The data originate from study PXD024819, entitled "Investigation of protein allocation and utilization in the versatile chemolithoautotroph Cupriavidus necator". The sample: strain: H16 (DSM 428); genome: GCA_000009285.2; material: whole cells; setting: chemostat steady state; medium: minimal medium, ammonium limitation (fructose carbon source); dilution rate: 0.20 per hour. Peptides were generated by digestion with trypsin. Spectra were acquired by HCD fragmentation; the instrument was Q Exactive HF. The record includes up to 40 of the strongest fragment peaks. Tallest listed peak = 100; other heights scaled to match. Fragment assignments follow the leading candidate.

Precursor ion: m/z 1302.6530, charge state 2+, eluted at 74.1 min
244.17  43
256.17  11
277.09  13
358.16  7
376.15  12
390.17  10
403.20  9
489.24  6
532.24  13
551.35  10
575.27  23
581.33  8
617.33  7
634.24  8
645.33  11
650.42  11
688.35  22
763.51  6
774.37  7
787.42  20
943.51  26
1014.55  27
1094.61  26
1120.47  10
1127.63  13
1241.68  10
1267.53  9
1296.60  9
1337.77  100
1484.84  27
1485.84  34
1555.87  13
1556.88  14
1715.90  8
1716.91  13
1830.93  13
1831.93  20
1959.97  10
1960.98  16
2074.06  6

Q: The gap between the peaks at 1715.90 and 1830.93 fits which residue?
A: Gap: 115.03 | Match: aspartate (D) | Residue mass: 115.03

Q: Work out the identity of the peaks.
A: y2+ = 244.17 | y5+ = 575.27 | y6+ = 688.35 | y7+ = 787.42 | y9+ = 943.51 | y10+ = 1014.55 | y11+ = 1127.63 | y13+ = 1337.77 | y14+ = 1484.84 | y15+ = 1555.87 | y16+ = 1715.90 | y17+ = 1830.93 | y18+ = 1959.97 | b3+ = 256.17 | b4+ = 403.20 | b5+ = 532.24 | b6+ = 645.33 | b7+ = 774.37 | b10+ = 1120.47 | b11+ = 1267.53 | b6-CH4SO+ = 581.33 | a6+ = 617.33 | M(+15.99)E internal = 277.09 | LED internal = 358.16 | VM(+15.99)E internal = 376.15 | M(+15.99)EL internal = 390.17 | VM(+15.99)EL internal = 489.24 | PLLAGV internal = 551.35 | y14+ iso1 = 1485.84 | y15+ iso1 = 1556.88 | y16+ iso1 = 1716.91 | y17+ iso1 = 1831.93 | y18+ iso1 = 1960.98

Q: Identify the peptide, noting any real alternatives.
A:
1) GVVM(+15.99)ELEDC(+57.02)AFPLLAGVVITDDPK (0.99)

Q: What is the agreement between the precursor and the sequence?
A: The m/z should be 1302.6504 in theory, so the error is +2.0 ppm.

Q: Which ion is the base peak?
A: m/z 1337.77: y13+, the last 13 residues (PLLAGVVITDDPK), charge 1+.

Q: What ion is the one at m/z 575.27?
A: m/z: 575.27 | Ion: y5+ | Description: the last 5 residues (TDDPK), charge 1+